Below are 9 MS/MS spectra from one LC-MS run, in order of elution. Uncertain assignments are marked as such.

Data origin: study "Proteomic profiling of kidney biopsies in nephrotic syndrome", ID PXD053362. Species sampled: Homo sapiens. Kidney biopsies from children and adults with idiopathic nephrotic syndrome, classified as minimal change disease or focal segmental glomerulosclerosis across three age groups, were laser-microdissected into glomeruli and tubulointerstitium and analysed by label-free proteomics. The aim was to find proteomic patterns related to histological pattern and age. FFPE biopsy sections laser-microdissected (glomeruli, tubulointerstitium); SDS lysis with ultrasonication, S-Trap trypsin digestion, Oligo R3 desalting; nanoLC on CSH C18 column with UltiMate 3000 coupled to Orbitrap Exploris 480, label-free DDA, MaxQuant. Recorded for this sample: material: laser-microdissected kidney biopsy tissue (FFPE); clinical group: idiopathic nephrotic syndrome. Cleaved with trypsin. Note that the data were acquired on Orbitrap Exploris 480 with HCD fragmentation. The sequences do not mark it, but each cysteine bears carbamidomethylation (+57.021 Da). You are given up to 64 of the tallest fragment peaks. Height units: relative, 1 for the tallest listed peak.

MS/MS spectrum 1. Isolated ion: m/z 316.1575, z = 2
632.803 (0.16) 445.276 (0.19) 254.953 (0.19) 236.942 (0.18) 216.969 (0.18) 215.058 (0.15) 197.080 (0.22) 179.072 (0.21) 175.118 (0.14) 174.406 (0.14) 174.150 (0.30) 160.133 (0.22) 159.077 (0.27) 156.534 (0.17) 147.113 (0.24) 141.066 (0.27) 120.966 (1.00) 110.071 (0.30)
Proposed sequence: not identified

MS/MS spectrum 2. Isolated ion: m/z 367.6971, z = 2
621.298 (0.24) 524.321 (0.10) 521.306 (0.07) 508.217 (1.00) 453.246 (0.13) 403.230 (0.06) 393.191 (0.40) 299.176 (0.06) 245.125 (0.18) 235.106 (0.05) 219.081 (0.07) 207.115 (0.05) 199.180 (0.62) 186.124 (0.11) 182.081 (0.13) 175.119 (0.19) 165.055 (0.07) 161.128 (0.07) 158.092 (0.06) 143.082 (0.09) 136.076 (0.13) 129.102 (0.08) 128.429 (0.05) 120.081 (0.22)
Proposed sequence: unknown

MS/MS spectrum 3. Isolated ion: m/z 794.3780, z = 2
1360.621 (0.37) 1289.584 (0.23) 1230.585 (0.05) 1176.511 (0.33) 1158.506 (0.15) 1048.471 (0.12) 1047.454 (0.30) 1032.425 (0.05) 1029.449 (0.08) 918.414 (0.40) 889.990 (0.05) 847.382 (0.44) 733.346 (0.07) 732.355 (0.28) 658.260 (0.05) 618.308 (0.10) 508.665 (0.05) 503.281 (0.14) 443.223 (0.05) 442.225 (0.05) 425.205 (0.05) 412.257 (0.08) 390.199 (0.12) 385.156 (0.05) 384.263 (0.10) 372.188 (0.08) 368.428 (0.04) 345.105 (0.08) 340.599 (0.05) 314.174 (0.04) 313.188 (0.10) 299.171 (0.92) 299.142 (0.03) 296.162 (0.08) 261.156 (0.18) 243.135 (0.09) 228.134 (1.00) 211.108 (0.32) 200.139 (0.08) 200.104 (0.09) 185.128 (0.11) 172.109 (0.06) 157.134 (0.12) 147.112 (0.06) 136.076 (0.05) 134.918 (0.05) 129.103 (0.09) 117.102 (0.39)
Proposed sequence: not identified

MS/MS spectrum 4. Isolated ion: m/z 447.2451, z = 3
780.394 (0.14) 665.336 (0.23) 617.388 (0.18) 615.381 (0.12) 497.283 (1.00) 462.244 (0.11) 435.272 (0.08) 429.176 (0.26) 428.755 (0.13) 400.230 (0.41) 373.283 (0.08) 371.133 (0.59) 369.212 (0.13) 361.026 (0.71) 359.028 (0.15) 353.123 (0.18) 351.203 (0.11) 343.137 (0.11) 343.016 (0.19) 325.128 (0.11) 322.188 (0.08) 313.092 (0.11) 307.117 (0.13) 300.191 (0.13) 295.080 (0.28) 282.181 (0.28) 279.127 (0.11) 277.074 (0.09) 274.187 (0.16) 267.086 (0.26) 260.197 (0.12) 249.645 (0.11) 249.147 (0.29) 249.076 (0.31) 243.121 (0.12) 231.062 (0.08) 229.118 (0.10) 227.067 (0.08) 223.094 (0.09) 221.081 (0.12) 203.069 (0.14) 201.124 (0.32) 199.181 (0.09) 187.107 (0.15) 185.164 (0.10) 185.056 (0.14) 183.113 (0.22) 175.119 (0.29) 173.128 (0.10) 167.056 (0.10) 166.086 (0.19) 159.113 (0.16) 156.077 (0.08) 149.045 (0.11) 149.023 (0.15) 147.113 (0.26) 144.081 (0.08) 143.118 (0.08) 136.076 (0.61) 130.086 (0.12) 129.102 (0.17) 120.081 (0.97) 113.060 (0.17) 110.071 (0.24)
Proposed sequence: LSVISVEDPPQR
Match confidence: 0.90
Could also be: none found
Modified residues: none
Chemical formula: C58H98N16O20
Assigned peaks: 173.128 a2+, 175.119 y1+, 183.113 b2-H2O+, 201.124 b2+, 249.147 y4++, 282.181 b3-H2O+, 300.191 b3+, 400.230 y3+, 497.283 y4+

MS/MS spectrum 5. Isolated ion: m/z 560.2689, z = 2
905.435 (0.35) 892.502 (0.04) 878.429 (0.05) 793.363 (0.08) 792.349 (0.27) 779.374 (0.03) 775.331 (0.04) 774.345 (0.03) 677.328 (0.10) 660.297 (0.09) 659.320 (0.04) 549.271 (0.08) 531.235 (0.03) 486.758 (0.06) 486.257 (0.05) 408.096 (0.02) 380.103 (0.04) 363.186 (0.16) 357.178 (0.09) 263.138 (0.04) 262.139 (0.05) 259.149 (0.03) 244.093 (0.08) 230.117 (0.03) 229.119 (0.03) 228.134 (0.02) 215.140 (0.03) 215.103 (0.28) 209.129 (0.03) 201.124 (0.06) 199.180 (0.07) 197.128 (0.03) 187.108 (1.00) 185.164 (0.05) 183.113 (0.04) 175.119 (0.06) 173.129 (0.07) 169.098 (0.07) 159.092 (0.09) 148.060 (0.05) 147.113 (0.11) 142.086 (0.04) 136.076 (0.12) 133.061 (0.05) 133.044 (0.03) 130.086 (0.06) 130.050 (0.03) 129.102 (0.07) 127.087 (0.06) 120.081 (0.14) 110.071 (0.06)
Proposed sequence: DVLDQWTDK
Match confidence: 0.99
Could also be: none found
Modified residues: none
Chemical formula: C49H74N12O18
Assigned peaks: 129.102 y1-H2O+, 130.086 y1-NH3+, 147.113 y1+, 159.092 Imm-W, 187.108 a2+, 201.124 internal LD-CO, 215.103 b2+, 229.119 internal LD, 244.093 internal DQ, 262.139 y2+, 357.178 internal LDQ, 363.186 y3+, 549.271 y4+, 659.320 y5-H2O+, 660.297 y5-NH3+, 677.328 y5+, 774.345 y6-H2O+, 775.331 y6-NH3+, 792.349 y6+, 905.435 y7+

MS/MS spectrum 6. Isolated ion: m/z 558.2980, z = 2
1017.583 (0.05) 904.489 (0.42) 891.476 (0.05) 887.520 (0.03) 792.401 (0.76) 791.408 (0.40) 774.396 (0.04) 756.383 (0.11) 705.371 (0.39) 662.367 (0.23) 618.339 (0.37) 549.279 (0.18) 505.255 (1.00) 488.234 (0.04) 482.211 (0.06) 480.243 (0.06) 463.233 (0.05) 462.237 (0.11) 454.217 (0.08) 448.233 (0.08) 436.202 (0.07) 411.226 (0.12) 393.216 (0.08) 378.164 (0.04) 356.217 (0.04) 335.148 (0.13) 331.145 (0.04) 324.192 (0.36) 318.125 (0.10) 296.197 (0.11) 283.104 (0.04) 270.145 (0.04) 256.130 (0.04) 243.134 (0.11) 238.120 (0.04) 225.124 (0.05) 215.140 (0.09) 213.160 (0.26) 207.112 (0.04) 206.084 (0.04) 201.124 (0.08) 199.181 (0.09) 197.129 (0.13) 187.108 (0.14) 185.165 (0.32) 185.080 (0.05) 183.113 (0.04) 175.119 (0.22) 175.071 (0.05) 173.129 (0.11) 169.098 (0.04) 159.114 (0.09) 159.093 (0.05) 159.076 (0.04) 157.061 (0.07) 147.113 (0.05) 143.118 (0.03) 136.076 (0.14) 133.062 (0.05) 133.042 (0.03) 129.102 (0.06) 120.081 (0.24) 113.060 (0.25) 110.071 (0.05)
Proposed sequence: [Gln->pyro-Glu]-QIVSSIGLCR
Match confidence: 0.99
Could also be: none found
Modified residues: cyclisation to pyroglutamate on the N-terminus
Chemical formula: C47H82N14O15S
Assigned peaks: 133.042 Imm-C(cam), 157.061 internal SS-H2O, 159.114 internal VS-CO, 169.098 internal VS-H2O, 173.129 internal SI-CO, 175.071 internal SS, 175.119 y1+, 183.113 internal SI-H2O, 187.108 internal VS, 197.129 a2+, 201.124 internal SI, 207.112 b2-H2O+, 225.124 b2+, 296.197 a3+, 318.125 y2-NH3+, 324.192 b3+, 331.145 internal GLC, 335.148 y2+, 393.216 b4-H2O+, 411.226 b4+, 448.233 y3+, 480.243 b5-H2O+, 488.234 y4-NH3+, 505.255 y4+, 618.339 y5+, 705.371 y6+, 774.396 y7-H2O+, 792.401 y7+, 891.476 y8+
Apparently also in the isolation window: VLIEILCTR/2 at m/z 558.83, with 213.160 b2+, 549.279 y4+, 662.367 y5+, 791.408 y6+, 904.489 y7+, 1017.583 y8+

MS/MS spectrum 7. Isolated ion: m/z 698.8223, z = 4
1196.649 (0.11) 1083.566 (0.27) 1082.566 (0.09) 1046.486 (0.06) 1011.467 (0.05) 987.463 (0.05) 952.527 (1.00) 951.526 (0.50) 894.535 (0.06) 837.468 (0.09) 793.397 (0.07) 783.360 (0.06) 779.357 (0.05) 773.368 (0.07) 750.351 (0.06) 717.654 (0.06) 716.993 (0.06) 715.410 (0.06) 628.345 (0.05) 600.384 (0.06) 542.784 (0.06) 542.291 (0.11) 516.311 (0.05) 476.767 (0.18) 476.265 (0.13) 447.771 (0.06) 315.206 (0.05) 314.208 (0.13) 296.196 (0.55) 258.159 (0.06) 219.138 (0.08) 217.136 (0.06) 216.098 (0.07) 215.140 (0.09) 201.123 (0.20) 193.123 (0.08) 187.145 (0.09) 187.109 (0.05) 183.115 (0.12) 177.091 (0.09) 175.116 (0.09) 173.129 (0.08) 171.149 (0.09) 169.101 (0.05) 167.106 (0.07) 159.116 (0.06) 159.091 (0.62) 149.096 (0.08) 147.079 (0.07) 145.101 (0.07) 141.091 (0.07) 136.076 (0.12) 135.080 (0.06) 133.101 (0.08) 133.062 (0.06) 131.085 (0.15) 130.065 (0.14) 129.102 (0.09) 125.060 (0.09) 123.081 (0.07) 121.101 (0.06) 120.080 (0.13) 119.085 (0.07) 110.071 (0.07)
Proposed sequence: no peptide assigned

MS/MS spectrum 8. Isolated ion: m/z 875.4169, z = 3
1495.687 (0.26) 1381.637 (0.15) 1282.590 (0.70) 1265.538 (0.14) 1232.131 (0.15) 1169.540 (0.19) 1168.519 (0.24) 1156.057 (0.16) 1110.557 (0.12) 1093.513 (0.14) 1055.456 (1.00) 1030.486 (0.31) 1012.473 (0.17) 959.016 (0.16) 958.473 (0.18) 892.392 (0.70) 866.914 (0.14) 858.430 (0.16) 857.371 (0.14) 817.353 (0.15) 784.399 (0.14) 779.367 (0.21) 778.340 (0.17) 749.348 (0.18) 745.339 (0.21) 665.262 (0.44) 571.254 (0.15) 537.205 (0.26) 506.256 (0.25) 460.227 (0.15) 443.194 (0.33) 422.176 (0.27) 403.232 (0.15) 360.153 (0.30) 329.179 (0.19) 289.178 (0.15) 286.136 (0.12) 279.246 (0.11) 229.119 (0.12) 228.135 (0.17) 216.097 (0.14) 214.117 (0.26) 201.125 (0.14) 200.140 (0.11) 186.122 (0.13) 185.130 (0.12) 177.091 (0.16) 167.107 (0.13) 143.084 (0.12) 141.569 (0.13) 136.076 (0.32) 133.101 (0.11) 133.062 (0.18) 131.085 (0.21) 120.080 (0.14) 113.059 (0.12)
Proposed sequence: unknown

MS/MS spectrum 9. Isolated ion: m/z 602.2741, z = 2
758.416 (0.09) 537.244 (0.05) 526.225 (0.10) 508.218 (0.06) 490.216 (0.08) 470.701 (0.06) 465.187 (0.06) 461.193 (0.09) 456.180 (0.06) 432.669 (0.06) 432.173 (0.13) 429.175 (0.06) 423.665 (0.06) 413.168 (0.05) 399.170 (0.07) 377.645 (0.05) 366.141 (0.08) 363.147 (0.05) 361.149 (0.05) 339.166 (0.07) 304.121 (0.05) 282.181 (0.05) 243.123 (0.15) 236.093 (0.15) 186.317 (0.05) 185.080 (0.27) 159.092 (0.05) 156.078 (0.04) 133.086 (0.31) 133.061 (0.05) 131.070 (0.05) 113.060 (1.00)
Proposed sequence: no peptide assigned